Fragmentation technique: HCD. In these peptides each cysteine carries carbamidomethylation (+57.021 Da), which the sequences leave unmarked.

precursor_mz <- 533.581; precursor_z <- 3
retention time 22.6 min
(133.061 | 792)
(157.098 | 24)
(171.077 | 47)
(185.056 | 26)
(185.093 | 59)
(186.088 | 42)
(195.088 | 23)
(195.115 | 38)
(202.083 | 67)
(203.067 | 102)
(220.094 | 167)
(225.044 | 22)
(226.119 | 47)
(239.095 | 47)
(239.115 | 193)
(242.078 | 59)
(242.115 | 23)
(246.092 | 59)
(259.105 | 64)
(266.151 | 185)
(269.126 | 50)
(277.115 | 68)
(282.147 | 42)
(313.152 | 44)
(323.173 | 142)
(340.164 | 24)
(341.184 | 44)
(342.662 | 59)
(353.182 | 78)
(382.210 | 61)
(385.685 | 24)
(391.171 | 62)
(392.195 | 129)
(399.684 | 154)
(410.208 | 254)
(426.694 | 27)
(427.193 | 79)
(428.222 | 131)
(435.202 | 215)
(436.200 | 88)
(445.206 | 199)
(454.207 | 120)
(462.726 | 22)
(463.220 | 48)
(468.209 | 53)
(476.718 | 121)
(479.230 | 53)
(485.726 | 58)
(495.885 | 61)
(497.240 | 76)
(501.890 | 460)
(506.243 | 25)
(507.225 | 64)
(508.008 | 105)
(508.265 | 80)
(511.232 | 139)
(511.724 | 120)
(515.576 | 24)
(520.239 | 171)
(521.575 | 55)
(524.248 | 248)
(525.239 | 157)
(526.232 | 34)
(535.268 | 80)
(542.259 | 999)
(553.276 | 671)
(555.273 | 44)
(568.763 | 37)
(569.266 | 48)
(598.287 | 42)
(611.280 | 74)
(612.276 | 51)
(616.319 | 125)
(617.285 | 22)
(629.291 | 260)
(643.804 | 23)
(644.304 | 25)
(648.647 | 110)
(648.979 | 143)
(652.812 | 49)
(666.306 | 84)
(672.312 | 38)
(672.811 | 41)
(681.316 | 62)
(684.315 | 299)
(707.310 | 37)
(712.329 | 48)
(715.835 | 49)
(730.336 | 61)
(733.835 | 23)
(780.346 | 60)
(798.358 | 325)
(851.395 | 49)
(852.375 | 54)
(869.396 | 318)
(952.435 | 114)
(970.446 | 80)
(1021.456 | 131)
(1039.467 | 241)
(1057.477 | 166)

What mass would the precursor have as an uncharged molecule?
Taking the proton mass 1.00728 off the m/z and then multiplying by 3 gives 1597.721 Da.

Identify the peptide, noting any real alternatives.
THTNVMNATSPPAGSN (prob. 99%)

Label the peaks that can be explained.
ion	m/z
y1	133.06
y2	220.09
y3	277.12
y5	445.21
y6	542.26
y7	629.29
y8	730.34
b2	239.12
b3	340.16
b4	454.21
b5	553.28
b6	684.32
b6++	342.66
b7	798.36
b7++	399.68
b8	869.40
b8++	435.20
b9	970.45
b9++	485.73
b10	1057.48
b15++	733.84
y2-H2O	202.08
y2-NH3	203.07
y3-H2O	259.11
y5-H2O	427.19
y6-H2O	524.25
y7-H2O	611.28
y8-H2O	712.33
b4-H2O	436.20
b5-H2O	535.27
b6-H2O	666.31
b7-H2O	780.35
b7-NH3++	391.17
b8-NH3	852.38
b9-H2O	952.44
b9-H2O++	476.72
b10-H2O	1039.47
b10-H2O++	520.24
b11-H2O++	568.76
b12-H2O++	617.29
b13-H2O++	652.81
b14-H2O++	681.32
internal-SP-CO	157.10
internal-SP	185.09
internal-NA	186.09
internal-PP	195.12
internal-PAG	226.12
internal-MN	246.09
internal-PPA	266.15
internal-SPP	282.15
internal-PAGS	313.15
internal-PPAG	323.17
internal-SPPA	353.18
internal-PPAGS	410.21
b11-H2O++ M+1	569.27

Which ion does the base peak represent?
The annotation at m/z 542.259 is y6, which stands for the last 6 residues (PPAGSN), charge 1+.

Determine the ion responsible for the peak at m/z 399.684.
Peak m/z 399.684 -> b7++: the first 7 residues (THTNVMN), charge 2+.

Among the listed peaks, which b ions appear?
b2, b3, b4, b5, b6, b7, b8, b9, b10 and b15.

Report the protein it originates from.
WD repeat-containing protein 20 (WDR20, Q8TBZ3), residues 399 to 414.